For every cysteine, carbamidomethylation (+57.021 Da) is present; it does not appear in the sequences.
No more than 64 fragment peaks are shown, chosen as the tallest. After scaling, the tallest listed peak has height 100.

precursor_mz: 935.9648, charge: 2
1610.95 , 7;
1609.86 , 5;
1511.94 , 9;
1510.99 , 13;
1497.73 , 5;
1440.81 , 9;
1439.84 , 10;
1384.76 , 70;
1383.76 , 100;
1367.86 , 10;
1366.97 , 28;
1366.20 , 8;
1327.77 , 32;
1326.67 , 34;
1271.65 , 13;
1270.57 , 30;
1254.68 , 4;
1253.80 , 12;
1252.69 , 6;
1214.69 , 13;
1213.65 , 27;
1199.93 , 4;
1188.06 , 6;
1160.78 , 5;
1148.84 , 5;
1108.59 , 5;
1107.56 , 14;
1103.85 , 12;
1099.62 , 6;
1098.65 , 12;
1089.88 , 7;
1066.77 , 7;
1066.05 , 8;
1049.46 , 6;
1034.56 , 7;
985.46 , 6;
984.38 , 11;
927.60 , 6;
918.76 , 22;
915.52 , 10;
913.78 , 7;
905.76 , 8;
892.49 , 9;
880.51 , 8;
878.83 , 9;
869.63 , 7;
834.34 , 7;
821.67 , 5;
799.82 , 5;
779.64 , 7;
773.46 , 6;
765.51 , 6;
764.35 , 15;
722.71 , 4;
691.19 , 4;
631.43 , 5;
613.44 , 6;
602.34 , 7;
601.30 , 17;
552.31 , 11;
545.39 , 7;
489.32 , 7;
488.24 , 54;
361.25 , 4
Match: FNVAILDNGYYLPEDK (very strong)
Mods: none
Molecular formula: C87H127N19O27
Calculated monoisotopic mass: 1869.9149 Da
Precursor mass error: +0.1 ppm
Matched intensity: 68%
Bond coverage: 9 of 15
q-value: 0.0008
From protein: Uncharacterized protein (NWMN_0191, A0A0H3K6H8)
Species: Staphylococcus aureus
Neutral mass: 1869.915 Da
Order taken from the database: F1-V3, G9-Y10, P13-K16
Matched peaks:
488.24	y4
601.30	y5 +L
764.35	y6 +Y
984.38	y8 +GY
1098.65	y9 +N
1213.65	y10 +D
1326.67	y11 +L
1439.84	y12 +I
1510.99	y13 +A
361.25	b3 +FNV
545.39	b5 +AI
773.46	b7 +LD
1107.56	b10 +NGY
1270.57	b11 +Y
1383.76	b12 +L
869.63	b8-H2O
1252.69	b11-H2O
1253.80	b11-NH3
489.32	y4 iso1
602.34	y5 iso1
765.51	y6 iso1
985.46	y8 iso1
1099.62	y9 iso1
1108.59	b10 iso1
1214.69	y10 iso1
1254.68	b11-NH3 iso1
1271.65	b11 iso1
1327.77	y11 iso1
1384.76	b12 iso1
1440.81	y12 iso1
1511.94	y13 iso1

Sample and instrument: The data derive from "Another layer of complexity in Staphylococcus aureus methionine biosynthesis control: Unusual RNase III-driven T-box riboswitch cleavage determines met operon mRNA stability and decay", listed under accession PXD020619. Taxon: Staphylococcus aureus subsp. aureus str. Newman. Sample conditions: strain: Newman; material: cells; medium: chemically defined medium without methionine; treatment: methionine addition after methionine deprivation; dose: 10 mM methionine. Protein digestion was performed with trypsin. Fragment m/z values are accurate only to about 0.5.